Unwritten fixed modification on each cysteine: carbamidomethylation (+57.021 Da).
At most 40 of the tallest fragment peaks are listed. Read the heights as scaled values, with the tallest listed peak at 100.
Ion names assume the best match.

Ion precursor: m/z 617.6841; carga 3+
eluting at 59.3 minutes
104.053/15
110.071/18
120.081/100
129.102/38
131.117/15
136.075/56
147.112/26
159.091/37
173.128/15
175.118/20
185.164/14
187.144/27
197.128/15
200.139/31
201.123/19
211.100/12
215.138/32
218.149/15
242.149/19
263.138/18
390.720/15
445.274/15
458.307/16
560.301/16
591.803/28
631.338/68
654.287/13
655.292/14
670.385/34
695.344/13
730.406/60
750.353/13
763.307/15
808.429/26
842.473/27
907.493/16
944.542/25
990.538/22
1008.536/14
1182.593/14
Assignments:
y1 +K 147.112
y2 +A 218.149
y4 +NL 445.274
y5 +D 560.301
y6 +A 631.338
y7 +V 730.406
y9 +TL 944.542
b2 +LQ 242.149
b6 695.344
b7 +L 808.429
b8 +V 907.493
b9 +T 1008.536
y1-18 129.102
y2-18 200.139
y2-17 201.123
b9-18 990.538
imm H 110.071
Potential peptides:
* LQQTHSLVTLVADNLAK [99%]
Modified residues: none | Share of listed intensity explained: 44% | Bond coverage: 11 of 16 | From protein: ubiquitinyl hydrolase 1 (LOC116286800, A0A6P8H1G3) | Order taken from the database: L1-Q2, Q3-S6, N14-L15

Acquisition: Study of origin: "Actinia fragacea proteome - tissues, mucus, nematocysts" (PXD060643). Organism: Actinia fragacea. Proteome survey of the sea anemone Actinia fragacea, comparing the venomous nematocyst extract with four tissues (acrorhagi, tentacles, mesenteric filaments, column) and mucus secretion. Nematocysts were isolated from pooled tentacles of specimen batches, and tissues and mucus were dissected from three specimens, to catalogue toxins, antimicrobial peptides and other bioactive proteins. The sample: material: nematocysts; extract: SDT buffer protein extract, trypsin digest. Proteolysis was carried out with trypsin. Instrument: Q Exactive HF.